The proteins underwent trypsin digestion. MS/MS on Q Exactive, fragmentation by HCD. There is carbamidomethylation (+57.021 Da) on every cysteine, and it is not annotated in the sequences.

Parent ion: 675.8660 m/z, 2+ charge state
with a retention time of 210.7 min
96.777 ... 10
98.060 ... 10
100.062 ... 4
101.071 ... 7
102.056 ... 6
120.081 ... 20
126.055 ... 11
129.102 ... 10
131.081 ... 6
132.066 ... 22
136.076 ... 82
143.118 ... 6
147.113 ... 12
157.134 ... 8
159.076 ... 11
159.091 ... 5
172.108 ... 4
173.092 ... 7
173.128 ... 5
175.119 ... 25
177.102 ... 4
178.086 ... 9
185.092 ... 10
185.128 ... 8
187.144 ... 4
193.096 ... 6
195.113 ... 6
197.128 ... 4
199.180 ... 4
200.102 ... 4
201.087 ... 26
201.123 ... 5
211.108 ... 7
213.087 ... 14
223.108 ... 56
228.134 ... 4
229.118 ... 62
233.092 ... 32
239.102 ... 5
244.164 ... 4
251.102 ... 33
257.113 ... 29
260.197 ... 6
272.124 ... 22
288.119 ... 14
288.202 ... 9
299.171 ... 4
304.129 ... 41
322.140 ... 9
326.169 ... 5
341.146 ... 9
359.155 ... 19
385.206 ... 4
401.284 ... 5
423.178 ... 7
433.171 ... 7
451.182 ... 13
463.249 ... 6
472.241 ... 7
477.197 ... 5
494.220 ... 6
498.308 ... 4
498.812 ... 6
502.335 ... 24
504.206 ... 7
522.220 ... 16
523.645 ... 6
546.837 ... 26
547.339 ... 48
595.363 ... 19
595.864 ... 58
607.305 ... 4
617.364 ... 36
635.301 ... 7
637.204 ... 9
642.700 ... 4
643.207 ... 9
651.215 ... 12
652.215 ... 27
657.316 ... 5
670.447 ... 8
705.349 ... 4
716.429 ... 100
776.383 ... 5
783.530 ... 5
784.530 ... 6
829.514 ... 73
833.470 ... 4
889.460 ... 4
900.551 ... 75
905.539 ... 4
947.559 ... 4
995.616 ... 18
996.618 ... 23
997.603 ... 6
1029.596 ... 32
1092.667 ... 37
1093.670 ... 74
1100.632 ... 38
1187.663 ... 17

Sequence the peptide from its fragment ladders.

Neutral mass 1349.717 Da (precursor m/z 675.8660, 2+).

y series (read from the C-terminus; start 19.018, water plus a proton):
y1 175.119: +156.101 = R
y2 288.202: +113.083 = L/I
y3 401.284: +113.082 = L/I
y4 502.335: +101.051 = T
y5 617.364: +115.029 = D
y6 716.429: +99.065 = V
y7 829.514: +113.085 = L/I
y8 900.551: +71.037 = A
y9 1029.596: +129.045 = E
y10 1100.632: +71.036 = A
y11 1187.663: +87.031 = S
Delta mass, final y ion to intact peptide (MH+): 163.06 = Y

The b ions, taken from the N-terminus, build up from a proton (1.007):
b2 251.102: +250.095 = a mass that would fit S + Y
b3 322.140: +71.038 = A
b4 451.182: +129.042 = E
b5 522.220: +71.038 = A
b6 635.301: +113.081 = L/I

Record: peptide YSAEAIVDTILR, matched; mass 1349.719 Da, calculated. Caveat: nothing in these steps tells L from I.

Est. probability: 99%
Peak labels:
mz,ion
716.429,y6
136.076,imm(Y)
900.551,y8
829.514,y7
223.108,a2
304.129,b3-H2O
1100.632,y10
617.364,y5
251.102,b2
233.092,b2-H2O
1029.596,y9
201.087,AE internal
175.119,y1
502.335,y4
272.124,AEA internal
359.155,SAEA internal
1187.663,y11
522.220,b5
288.119,SAE internal
451.182,b4
159.076,SA internal
322.140,b3
288.202,y2
157.134,AI-CO internal
185.128,AI internal
635.301,b6
433.171,b4-H2O
173.092,AE-CO internal
504.206,b5-H2O
102.056,imm(E)
131.081,SA-CO internal
401.284,y3
607.305,a6
385.206,AEAI internal